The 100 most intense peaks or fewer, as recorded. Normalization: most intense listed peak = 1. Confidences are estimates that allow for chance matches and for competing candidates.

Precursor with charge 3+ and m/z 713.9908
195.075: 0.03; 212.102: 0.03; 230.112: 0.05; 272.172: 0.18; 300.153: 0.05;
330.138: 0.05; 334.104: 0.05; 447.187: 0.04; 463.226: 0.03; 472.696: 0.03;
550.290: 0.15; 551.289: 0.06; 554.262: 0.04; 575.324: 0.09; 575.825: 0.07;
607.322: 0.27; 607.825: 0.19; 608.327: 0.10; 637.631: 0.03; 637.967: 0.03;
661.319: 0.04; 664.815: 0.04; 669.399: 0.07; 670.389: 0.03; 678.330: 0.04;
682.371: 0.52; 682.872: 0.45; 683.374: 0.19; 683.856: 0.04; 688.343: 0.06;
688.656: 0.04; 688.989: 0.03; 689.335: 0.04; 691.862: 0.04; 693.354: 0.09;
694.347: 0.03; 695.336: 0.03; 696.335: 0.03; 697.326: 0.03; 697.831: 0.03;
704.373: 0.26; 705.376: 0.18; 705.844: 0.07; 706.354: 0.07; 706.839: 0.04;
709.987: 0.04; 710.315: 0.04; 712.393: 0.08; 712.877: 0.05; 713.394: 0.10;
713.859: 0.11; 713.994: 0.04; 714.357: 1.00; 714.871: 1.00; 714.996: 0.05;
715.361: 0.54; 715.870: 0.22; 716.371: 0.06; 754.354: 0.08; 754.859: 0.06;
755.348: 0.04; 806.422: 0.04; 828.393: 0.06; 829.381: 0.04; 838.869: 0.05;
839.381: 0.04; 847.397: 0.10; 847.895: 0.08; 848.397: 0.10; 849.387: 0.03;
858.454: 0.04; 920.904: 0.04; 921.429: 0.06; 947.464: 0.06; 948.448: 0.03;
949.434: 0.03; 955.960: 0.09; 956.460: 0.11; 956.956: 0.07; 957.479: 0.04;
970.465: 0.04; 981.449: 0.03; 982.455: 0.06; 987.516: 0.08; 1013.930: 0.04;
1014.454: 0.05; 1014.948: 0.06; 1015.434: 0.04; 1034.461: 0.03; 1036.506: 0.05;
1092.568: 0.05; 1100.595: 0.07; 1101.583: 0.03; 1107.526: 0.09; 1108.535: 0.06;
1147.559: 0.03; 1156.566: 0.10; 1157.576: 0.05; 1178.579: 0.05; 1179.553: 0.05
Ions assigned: 550.290 = y4, 678.330 = y5 +Q, 806.422 = y6 +K, 1036.506 = y8 +DD, 1107.526 = y9 +A, 554.262 = y9++, 1178.579 = y10 +A, 697.326 = y12++ +NT, 754.354 = y13++ +N, 847.397 = y14++ +W, 920.904 = y15++ +M[+15.9949], 1013.930 = y17++ +GE, 300.153 = b3 +LGE, 447.187 = b4 +M[+15.9949], 661.319 = y5-NH3, 838.869 = y14-NH3++, 1015.434 = b9-H2O, 551.289 = y4 M+1, 697.831 = y12++ M+1, 754.859 = y13++ M+1, 847.895 = y14++ M+1, 848.397 = y14++ M+2, 1108.535 = y9 M+1
Match: LGEM[+15.9949]WNNTAADDKQPYE[+14.0157]K
Estimated probability: 0.75
Measured neutral mass: 2138.951 Da

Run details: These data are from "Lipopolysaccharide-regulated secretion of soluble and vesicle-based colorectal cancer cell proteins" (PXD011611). This sample is of Homo sapiens origin. Sample conditions: health: colorectal cancer. The digestion used trypsin. Setup: Q Exactive, HCD.